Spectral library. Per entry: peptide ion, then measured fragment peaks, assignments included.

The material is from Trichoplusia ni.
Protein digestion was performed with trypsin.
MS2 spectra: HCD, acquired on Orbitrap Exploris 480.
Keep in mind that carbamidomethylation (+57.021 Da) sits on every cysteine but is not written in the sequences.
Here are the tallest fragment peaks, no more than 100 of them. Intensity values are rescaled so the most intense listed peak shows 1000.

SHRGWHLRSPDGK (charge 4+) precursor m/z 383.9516
(129.10 1000) y1-H2O
(129.11 80)
(130.07 152)
(130.09 618) y1-NH3
(136.08 201)
(141.10 117)
(143.12 94)
(147.11 323) y1
(157.13 317)
(159.09 101) immonium W
(166.06 78)
(167.09 63)
(185.61 115)
(186.12 143) y2-H2O
(187.11 120) y2-NH3
(204.13 976) y2
(207.09 73) b2-H2O
(208.07 92)
(222.10 100)
(224.11 73)
(225.10 223) b2
(246.63 59)
(255.14 111)
(269.14 105)
(270.11 67) internal-PDG
(298.66 266)
(303.84 113) y8^3+
(312.65 72) b5^2+
(319.16 64) y3
(323.67 208)
(337.18 77)
(338.51 79)
(344.19 167) b8^3+
(346.18 73)
(353.18 60)
(353.69 118)
(356.24 389)
(357.94 141)
(358.19 112)
(358.67 85)
(362.19 651) y12^4+
(362.44 104) y12^4+ M+1
(363.87 165)
(367.18 448)
(373.20 99) b9^3+
(374.70 83)
(375.57 65)
(379.45 78) precursor-H2O^4+
(379.70 176) precursor-NH3^4+
(379.95 206) precursor-NH3^4+ M+1
(381.18 109) b6^2+
(386.72 221) y7^2+
(391.22 84)
(396.22 229)
(409.20 74)
(411.03 58)
(411.22 62)
(414.88 231)
(428.21 70)
(433.89 139)
(436.90 68) y11^3+
(437.24 88) y11^3+ M+1
(438.22 232) b4
(439.89 87)
(440.23 111)
(440.71 69)
(443.89 772) b11^3+
(455.25 184) y8^2+
(462.57 67)
(462.90 202) b12^3+
(463.23 284) b12^3+ M+1
(468.90 412)
(476.92 106)
(477.25 111)
(482.59 159) y12^3+
(482.92 171) y12^3+ M+1
(497.32 78)
(503.25 81) y5
(507.26 184) b8-NH3^2+
(515.32 60)
(515.77 65) b8^2+
(517.30 62)
(542.27 86)
(545.28 94)
(552.82 83)
(553.28 104)
(553.79 118)
(569.31 294)
(571.33 69)
(581.80 85)
(583.35 276)
(585.82 105)
(596.31 145) a5
(613.30 59)
(621.82 240)
(624.30 209) b5
(644.34 140)
(659.34 117) y6
(696.45 76)
(772.43 80) y7
Confidence: 99%

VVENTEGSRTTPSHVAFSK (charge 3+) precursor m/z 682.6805
(129.10 46) y1-H2O
(130.09 36) y1-NH3
(147.11 73) y1
(171.15 1000) a2
(198.12 18)
(199.14 419) b2
(201.12 56) internal-VE-CO
(216.10 20) internal-NT
(216.13 18) y2-H2O
(226.12 21)
(229.12 48) internal-VE
(234.15 107) y2
(328.19 45) b3
(345.14 19) internal-ENT
(372.23 18)
(381.21 122) y3
(452.25 187) y4
(477.23 18)
(551.32 86) y5
(554.26 23)
(555.26 24)
(568.28 24)
(592.30 23)
(592.79 53)
(604.62 17)
(605.29 23)
(610.27 48)
(610.61 77)
(610.95 16)
(612.80 33)
(626.79 19)
(629.32 68)
(634.30 20)
(634.81 21)
(635.30 37)
(640.29 52)
(647.31 21)
(648.32 22)
(649.29 65)
(649.66 25) y18^3+
(649.80 70)
(660.87 43)
(668.88 128)
(669.82 36)
(687.86 81) y13^2+
(688.36 87) y13^2+ M+1
(689.82 20)
(690.32 39)
(698.83 117)
(725.34 25)
(725.84 33)
(729.30 18)
(730.35 20)
(734.34 120)
(734.85 129)
(743.36 27)
(743.88 32) y14-NH3^2+
(748.36 31) b14^2+
(752.38 104) y14^2+
(775.42 27) y7
(783.88 21)
(785.39 28)
(793.89 33) y15-H2O^2+
(802.91 134) y15^2+
(807.88 60)
(835.41 18)
(842.39 26)
(842.89 31)
(850.92 52) y16-H2O^2+
(851.41 85) y16-NH3^2+
(851.91 102) y16-NH3^2+ M+1
(859.93 289) y16^2+
(872.46 102) y8
(893.93 19)
(902.44 30)
(906.94 27) b17^2+
(907.43 38) b17^2+ M+1
(915.44 127) y17-H2O^2+
(915.94 269) y17-NH3^2+
(924.45 820) y17^2+
(925.56 24)
(929.93 36)
(956.96 20)
(965.48 49) y18-NH3^2+
(973.98 180) y18^2+
(976.43 46)
(1032.47 19)
(1074.56 19) y10
(1143.03 18)
(1160.52 53)
(1174.58 20) b11
(1183.58 22)
(1184.57 83)
(1297.58 34)
(1368.64 19)
(1369.66 26)
(1375.70 22)
(1396.65 67)
(1467.68 46)
(1496.71 17)
Confidence: 99%

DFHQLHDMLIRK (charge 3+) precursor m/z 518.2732
(120.08 473) immonium F
(129.10 254) y1-H2O
(130.09 112) y1-NH3
(133.04 55)
(136.08 93)
(143.12 54)
(147.11 145) y1
(155.09 112)
(159.08 57)
(166.06 74)
(175.09 191)
(197.13 80)
(201.12 89)
(215.14 118)
(217.10 90)
(231.11 75)
(235.11 1000) a2
(235.12 54)
(243.13 67)
(244.64 88)
(249.10 121)
(251.15 59) internal-LH
(253.09 111) internal-HD
(257.14 49) internal-FH-CO
(258.64 127)
(266.12 199) internal-HQ
(285.13 104) internal-FH
(288.20 65)
(303.21 69) y2
(310.63 88)
(316.15 328)
(349.17 93)
(360.16 51) internal-DML
(361.20 93)
(366.18 51) internal-LHD
(367.18 57)
(375.69 316)
(379.21 80) internal-HQL
(382.15 99) b3-H2O
(382.21 52)
(388.21 159)
(389.68 194) b6^2+
(392.71 95)
(399.24 58)
(400.16 228) b3
(401.29 80)
(416.30 201) y3
(417.19 58)
(430.91 556) y10^3+
(437.23 85)
(438.69 57) b7-NH3^2+
(447.20 434) b7^2+
(456.76 264) y7^2+
(462.26 98)
(469.90 61)
(475.57 184)
(479.93 150) y11^3+
(483.26 58)
(504.28 59)
(504.77 135)
(509.76 203)
(512.32 55)
(512.60 150) precursor-NH3^3+
(512.72 95) b8^2+
(513.30 53) y8^2+
(528.22 269) b4
(529.38 329) y4
(532.33 173)
(551.32 60)
(557.27 54)
(564.96 55)
(568.32 172) y9-H2O^2+
(568.82 271) y9-NH3^2+
(573.30 58)
(577.33 129) y9^2+
(581.81 192)
(591.30 115)
(628.34 66)
(631.29 92)
(634.32 77)
(636.85 53) y10-H2O^2+
(637.35 59) y10-NH3^2+
(641.30 177) b5
(643.39 49) y5-NH3
(645.86 528) y10^2+
(660.42 601) y5
(680.36 70)
(703.34 142)
(726.36 62)
(758.34 56)
(758.42 89) y6-NH3
(761.41 129)
(775.45 698) y6
(784.42 107)
(863.42 117)
(897.50 53)
(912.51 242) y7
(1025.59 219) y8
(1026.60 88)
(1153.66 58) y9
Confidence: 99%

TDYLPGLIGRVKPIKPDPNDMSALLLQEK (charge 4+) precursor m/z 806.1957
(120.08 37)
(129.07 62)
(129.10 176) y1-H2O
(130.09 42) y1-NH3
(136.08 757) immonium Y
(147.11 88) y1
(155.08 29) internal-PG
(159.09 30)
(171.08 70)
(189.09 116) a2
(213.09 22) internal-PD
(217.08 333) b2
(242.15 23) internal-LQ
(249.16 100) internal-YL-CO
(258.15 25) y2-H2O
(268.17 38) internal-LPG
(276.16 50) y2
(277.16 47) internal-YL
(279.10 26) internal-DY
(327.13 34) internal-DPN
(339.24 31) internal-KPI
(362.14 42) b3-H2O
(380.14 499) b3
(386.20 30) y3-H2O
(387.19 40) y3-NH3
(404.21 42) y3
(447.23 29)
(465.24 51) a4
(493.23 36) b4
(516.34 24)
(517.29 87) y4
(539.21 26) internal-PDPND
(551.32 28) internal-PIKPD
(580.39 132)
(630.38 51) y5
(636.93 24)
(675.83 28)
(679.85 116) y12^2+
(683.39 23)
(686.43 223)
(701.06 50)
(742.97 39)
(743.47 47) y6
(776.12 24)
(778.50 156)
(784.43 25)
(784.91 40)
(785.09 42)
(785.89 76) y14^2+
(792.04 22)
(797.90 57)
(803.07 52)
(814.50 40) y7
(821.53 109)
(824.16 23)
(849.49 55)
(851.30 29)
(870.46 23)
(878.50 36)
(878.84 81)
(879.51 40)
(887.85 22)
(901.54 65) y8
(904.84 83)
(910.52 538) y25^3+
(910.85 1000) y25^3+ M+1
(915.51 23)
(924.72 23)
(929.46 24)
(948.21 68) y26^3+
(948.55 139) y26^3+ M+1
(955.01 43) y17^2+
(958.54 29)
(962.81 30)
(970.18 24)
(972.14 31)
(985.53 26)
(994.55 41)
(1002.57 31) y27^3+
(1002.90 65) y27^3+ M+1
(1020.52 23)
(1031.67 43)
(1032.57 42) y9
(1032.69 27)
(1041.25 31)
(1050.58 71)
(1057.99 49)
(1107.13 58)
(1159.77 118)
(1163.68 36)
(1164.17 50)
(1228.20 30)
(1228.68 28)
(1261.64 29) y11
(1279.65 28)
(1358.69 199) y12
(1365.28 27) y25^2+
(1371.86 41)
(1408.69 24)
(1570.78 83) y14
Confidence: 99%

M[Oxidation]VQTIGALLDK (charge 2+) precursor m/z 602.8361
(120.08 77)
(127.09 54)
(129.10 363) y1-H2O
(130.03 41)
(130.09 167) y1-NH3
(136.08 231)
(147.11 260) y1
(155.12 297)
(159.11 49)
(173.13 48)
(183.11 54) b2-CH4SO
(199.11 147)
(212.10 39)
(215.14 53)
(219.12 949) a2
(226.12 50)
(227.10 170)
(229.12 54)
(235.11 59)
(240.13 53)
(242.15 75) internal-IGA
(243.13 36)
(243.64 39)
(244.13 38) y2-H2O
(247.11 202) b2
(252.13 71)
(252.16 31)
(258.14 111)
(259.16 31)
(262.14 188) y2
(276.16 83)
(277.16 43)
(280.13 40)
(304.18 56)
(311.17 110) b3-CH4SO
(325.19 39) internal-QTI-H2O
(329.18 37) internal-VQT
(337.15 36)
(342.20 36) internal-LLD
(343.20 38) internal-QTI
(347.19 188)
(355.16 38)
(355.23 51) internal-IGAL
(375.17 137) b3
(375.22 148) y3
(383.19 46)
(388.19 40)
(390.22 98)
(401.19 52)
(409.17 46)
(418.22 704)
(427.18 58)
(454.23 65)
(458.21 66) b4-H2O
(470.78 55) y9-H2O^2+
(476.22 58) b4
(486.28 58)
(488.31 114) y4
(495.26 38)
(503.31 1000)
(510.26 182)
(513.28 35)
(514.28 47)
(522.26 34)
(531.30 951)
(534.31 101)
(538.22 44)
(540.27 39)
(559.34 50) y5
(562.32 36)
(567.31 44)
(570.83 68) precursor-CH4SO^2+
(616.37 421) y6
(623.34 106)
(629.30 49)
(638.32 43)
(651.30 36)
(729.46 142)
(734.37 104)
(752.38 132)
(757.40 169)
(830.50 338) y8
(851.45 42)
(885.45 39)
(920.48 52)
(926.48 32)
(936.47 31)
(937.47 32)
(940.55 98) y9-H2O
(941.53 265) y9-NH3
(954.48 54)
(958.56 320) y9
(1031.50 73)
(1048.53 33)
(1049.51 95)
(1057.62 67) y10
(1067.61 81)
(1160.55 95)
(1177.57 46)
(1178.57 49)
Confidence: 99%

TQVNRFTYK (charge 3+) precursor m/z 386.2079
(120.08 1000) immonium F
(129.10 239) y1-H2O
(130.09 170) y1-NH3
(136.08 218) immonium Y
(147.11 248) y1
(162.09 34)
(178.05 17)
(183.11 34)
(195.08 57)
(200.14 26)
(207.11 123)
(212.10 23) b2-H2O
(216.10 34)
(226.08 14)
(230.11 72) b2
(235.11 41)
(244.09 30)
(276.17 16)
(294.18 203)
(310.18 71) y2
(314.10 17)
(331.12 88)
(341.11 10)
(346.52 18)
(360.18 137)
(364.70 15) b6-H2O^2+
(365.18 15) b6-NH3^2+
(370.22 17) internal-VNR
(377.21 11)
(409.21 56)
(411.22 17) y3
(414.72 67) y6^2+
(420.21 15)
(450.20 15)
(455.74 10) y7-NH3^2+
(464.26 178) y7^2+
(469.25 10)
(478.19 17)
(481.25 30)
(510.77 17)
(519.27 34) internal-NRFT
(519.77 139) y8-NH3^2+
(520.24 40)
(520.28 68)
(528.28 40) y8^2+
(537.27 65)
(558.29 12) y4
(574.31 12)
(590.34 19)
(600.32 20)
(606.29 16)
(607.27 15)
(618.34 58)
(624.30 377)
(628.32 22)
(634.28 16)
(654.34 18)
(682.33 16)
(685.35 11)
(700.34 12)
(701.37 22)
(711.36 15)
(714.40 11) y5
(728.38 10) b6-H2O
(729.37 59) b6-NH3
(737.37 17)
(746.39 21) b6
(753.40 55)
(769.37 14)
(781.40 54)
(799.41 19)
(810.43 13) y6-H2O
(811.41 21) y6-NH3
(828.44 65) y6
(848.41 10)
(864.44 40)
(881.46 15)
(892.43 28)
(909.46 20)
(910.45 18)
(927.50 11) y7
Confidence: 99%